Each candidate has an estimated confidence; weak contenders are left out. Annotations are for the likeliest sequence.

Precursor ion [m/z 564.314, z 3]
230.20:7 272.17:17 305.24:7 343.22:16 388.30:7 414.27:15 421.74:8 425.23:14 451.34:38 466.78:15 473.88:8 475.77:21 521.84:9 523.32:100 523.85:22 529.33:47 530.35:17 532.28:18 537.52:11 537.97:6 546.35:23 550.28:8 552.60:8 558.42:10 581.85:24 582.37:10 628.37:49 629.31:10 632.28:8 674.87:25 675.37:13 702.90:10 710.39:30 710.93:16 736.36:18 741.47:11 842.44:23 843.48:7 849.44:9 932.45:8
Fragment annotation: 272.17 -> y(2) +PR, 343.22 -> y(3) +A, 414.27 -> y(4) +A, 529.33 -> y(5) +D, 741.47 -> y(7) +IV, 842.44 -> y(8) +T, 421.74 -> y(8)^2+, 550.28 -> b(2) +(tmtpro)-MN, 736.36 -> b(3) +W, 849.44 -> b(4) +L, 581.85 -> b(7)^2+ +TIV, 674.87 -> b(9)^2+ +DA, 710.39 -> b(10)^2+ +A, 932.45 -> b(5)-18, 523.32 -> b(6)-18^2+, 532.28 -> b(2)-18 or b(6)^2+, 628.37 -> y(6) or y(11)^2+, 558.42 -> precursor-18^3+, 530.35 -> y(5) isotope, 843.48 -> y(8) isotope
Proposed sequence: (tmtpro)-MNWLTIVDAAPR
Confidence in the match: firm
Competing matches: none
Molecular formula: C70[13C]7H124N18[15N]2O20S | Explained intensity: 64% | Bond coverage: 8 of 11 | Source protein: ABC-type dipeptide transport system, periplasmic component (KY5_2634, A0A291Q7R3) | Location: 253-264 | Measured neutral mass: 1689.920 Da | Order not shown by the fragments: M1-N2, I6-V7, P11-R12

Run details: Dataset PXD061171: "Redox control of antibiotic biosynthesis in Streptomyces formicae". Material from Streptomyces formicae was analysed. Sample conditions: material: whole-cell biomass; medium: SFM agar; time: 5 days growth. Enzymatic digestion was performed using trypsin. The instrument was Orbitrap Eclipse, and the fragmentation method was CID. Expect fragment mass errors of up to 0.5 m/z.